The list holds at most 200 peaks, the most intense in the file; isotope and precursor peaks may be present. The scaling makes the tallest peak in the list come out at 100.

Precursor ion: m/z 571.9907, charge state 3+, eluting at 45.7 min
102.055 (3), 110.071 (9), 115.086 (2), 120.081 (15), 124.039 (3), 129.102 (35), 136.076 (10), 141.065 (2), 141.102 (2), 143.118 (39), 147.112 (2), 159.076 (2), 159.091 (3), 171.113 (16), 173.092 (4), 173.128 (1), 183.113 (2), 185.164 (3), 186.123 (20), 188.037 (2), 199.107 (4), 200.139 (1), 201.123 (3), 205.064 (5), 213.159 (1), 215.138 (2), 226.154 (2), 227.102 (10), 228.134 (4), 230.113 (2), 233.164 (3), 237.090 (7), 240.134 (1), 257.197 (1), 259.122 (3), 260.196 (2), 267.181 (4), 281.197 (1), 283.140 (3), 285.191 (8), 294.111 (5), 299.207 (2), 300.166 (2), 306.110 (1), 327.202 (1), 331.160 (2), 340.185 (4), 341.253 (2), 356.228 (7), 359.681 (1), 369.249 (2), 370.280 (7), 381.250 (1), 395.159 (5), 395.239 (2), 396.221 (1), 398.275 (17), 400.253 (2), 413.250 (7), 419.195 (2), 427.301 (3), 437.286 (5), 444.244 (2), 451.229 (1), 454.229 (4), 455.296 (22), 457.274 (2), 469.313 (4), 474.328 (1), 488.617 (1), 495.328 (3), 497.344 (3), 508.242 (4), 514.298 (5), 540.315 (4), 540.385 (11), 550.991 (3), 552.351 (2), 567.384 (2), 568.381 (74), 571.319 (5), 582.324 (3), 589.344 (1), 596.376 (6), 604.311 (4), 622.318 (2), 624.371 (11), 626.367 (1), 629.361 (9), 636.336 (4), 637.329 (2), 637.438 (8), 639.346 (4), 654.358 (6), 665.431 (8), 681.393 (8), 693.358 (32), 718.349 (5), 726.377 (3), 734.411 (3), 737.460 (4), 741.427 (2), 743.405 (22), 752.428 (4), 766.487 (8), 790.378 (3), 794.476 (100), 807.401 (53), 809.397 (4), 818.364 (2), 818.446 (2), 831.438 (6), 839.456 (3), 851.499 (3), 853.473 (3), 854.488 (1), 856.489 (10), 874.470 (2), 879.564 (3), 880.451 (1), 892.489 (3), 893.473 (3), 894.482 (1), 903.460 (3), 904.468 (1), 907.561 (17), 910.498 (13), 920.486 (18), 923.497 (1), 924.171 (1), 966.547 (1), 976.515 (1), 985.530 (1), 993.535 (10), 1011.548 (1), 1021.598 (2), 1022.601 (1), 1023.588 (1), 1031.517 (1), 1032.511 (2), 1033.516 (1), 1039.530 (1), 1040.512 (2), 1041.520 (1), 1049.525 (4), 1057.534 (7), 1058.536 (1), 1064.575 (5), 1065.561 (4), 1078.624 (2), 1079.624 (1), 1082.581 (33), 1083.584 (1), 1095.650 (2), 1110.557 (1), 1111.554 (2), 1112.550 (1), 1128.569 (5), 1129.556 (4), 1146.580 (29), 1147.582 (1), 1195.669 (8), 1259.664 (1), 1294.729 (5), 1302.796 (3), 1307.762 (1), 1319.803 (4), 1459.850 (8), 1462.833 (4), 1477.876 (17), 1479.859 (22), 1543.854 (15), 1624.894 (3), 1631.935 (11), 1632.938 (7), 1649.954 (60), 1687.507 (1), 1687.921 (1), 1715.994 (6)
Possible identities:
1. AVGKVIPELNGKLTGM[Oxidation]A (0.99)
Formula: C75H132N20O23S; Calculated monoisotopic mass: 1712.9495 Da; Share of listed intensity explained: 65%; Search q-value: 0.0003; Protein match: Glyceraldehyde-3-phosphate dehydrogenase (GAPDH, P10096); Residues: 214-230; Species: Bos taurus; Measured neutral mass: 1712.950 Da; Order not fixed by the main ion series: A1-V2
Labelled peaks:
102.055: imm E
141.065: internal-TG-H2O
143.118: a2
159.076: internal-TG
171.113: b2
173.092: y2-CH4SO
185.164: internal-VI-CO
186.123: internal-GK
199.107: internal-PE-CO
200.139: a3
205.064: internal-GM[Oxidation]
213.159: internal-VI
215.138: internal-LT
227.102: internal-PE
228.134: b3
230.113: y3-CH4SO
237.090: y2
285.191: internal-VGK
294.111: y3
299.207: internal-GKL
300.166: internal-NGK
306.110: internal-TGM[Oxidation]
331.160: y4-CH4SO
340.185: internal-IPE
341.253: internal-KVI
356.228: b4
395.159: y4
398.275: internal-GKVI
400.253: internal-GKLT
413.250: internal-LNGK
419.195: internal-LTGM[Oxidation]
427.301: a5
437.286: b5-H2O
444.244: y5-CH4SO
454.229: internal-PELN
455.296: b5
508.242: y5
540.385: a6
568.381: b6
629.361: y7-CH4SO
636.336: y6
637.438: a7
639.346: internal-PELNGK
665.431: b7
693.358: y7
743.405: y8-CH4SO
790.378: y8-NH3
794.476: b8
807.401: y8
856.489: y9-CH4SO
879.564: a9
903.460: y9-NH3
904.468: y9-NH3 13C
907.561: b9
920.486: y9
985.530: y10-CH4SO
1021.598: b10
1022.601: b10 13C
1031.517: y10-H2O
1049.525: y10
1078.624: b11
1079.624: b11 13C
1082.581: y11-CH4SO
1083.584: y11-CH4SO 13C
1128.569: y11-H2O
1129.556: y11-NH3
1146.580: y11
1147.582: y11 13C
1195.669: y12-CH4SO
1259.664: y12
1294.729: y13-CH4SO
1319.803: b13
1459.850: b15-H2O
1477.876: b15
1479.859: y15-CH4SO
1543.854: y15
1624.894: b16

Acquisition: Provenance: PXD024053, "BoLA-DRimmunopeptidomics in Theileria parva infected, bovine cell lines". Source organism: Bos taurus. The workflow contained no protease digestion step.